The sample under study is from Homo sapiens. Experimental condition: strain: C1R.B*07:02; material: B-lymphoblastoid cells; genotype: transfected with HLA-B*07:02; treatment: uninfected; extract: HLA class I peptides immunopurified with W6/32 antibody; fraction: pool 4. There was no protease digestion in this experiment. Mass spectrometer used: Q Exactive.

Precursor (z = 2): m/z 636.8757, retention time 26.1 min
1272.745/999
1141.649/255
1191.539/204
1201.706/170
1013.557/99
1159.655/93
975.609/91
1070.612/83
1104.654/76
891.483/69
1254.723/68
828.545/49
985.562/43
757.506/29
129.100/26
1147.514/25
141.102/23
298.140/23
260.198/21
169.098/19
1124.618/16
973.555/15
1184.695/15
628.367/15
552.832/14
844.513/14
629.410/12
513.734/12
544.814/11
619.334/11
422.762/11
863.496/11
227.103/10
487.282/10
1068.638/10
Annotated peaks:
  260.20 y2
  629.41 y5
  757.51 y6
  828.55 y7
  975.61 y8
  1104.65 y9
  552.83 y9^2
  1201.71 y10
  169.10 b2
  298.14 b3
  1013.56 b9
  1141.65 b10
  1124.62 b10-17
  141.10 a2
  985.56 a9
  628.37 prec-17^2
  1272.75 prec
Peptide: APEFAKRNVKL
Certainty: very high
Error: +1.4 ppm
Explained intensity: 74%
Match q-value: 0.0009
From protein: Peroxiredoxin-6 (PRDX6, P30041)
Location: 58-68
Protein's organism: Homo sapiens
Residues whose order the peaks leave open: R7-V9